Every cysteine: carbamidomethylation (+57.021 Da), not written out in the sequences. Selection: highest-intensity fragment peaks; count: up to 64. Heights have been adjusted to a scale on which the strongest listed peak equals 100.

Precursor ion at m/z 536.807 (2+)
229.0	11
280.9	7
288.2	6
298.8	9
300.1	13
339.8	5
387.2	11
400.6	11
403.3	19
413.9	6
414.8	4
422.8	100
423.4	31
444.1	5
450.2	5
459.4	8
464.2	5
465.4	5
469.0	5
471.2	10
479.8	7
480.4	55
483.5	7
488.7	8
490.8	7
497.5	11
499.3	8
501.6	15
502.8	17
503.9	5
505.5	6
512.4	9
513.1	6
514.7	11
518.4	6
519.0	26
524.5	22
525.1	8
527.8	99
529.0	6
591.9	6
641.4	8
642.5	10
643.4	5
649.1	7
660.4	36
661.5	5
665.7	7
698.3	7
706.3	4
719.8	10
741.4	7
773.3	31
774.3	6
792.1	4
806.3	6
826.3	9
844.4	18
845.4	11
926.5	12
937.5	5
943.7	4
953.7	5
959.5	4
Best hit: IDALEKAGQK - very high, 99%
Modifications: none | Chemical formula: C46H81N13O16 | Explained intensity: 52%
Identified fragments: 422.8 y8++; 527.8 p-H2O++; 480.4 y9++; 660.4 y6; 773.3 y7; 403.3 y4; 844.4 y8; 300.1 b3; 926.5 b9; 229.0 b2; 387.2 y7++; 845.4 y8 13C; 741.4 b7; 774.3 y7 13C; 661.5 y6 13C; 959.5 y9

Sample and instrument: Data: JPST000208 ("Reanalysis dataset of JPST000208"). The sample under study is from Homo sapiens. Conditions of this sample: material: cultured cells; health: colorectal cancer; mixed cell lines: SW480 (non-metastatic) and SW620 (metastatic). The sample was digested using trypsin. Measurements were performed with LTQ Orbitrap Velos as the instrument. Fragment tolerance: 0.5 m/z.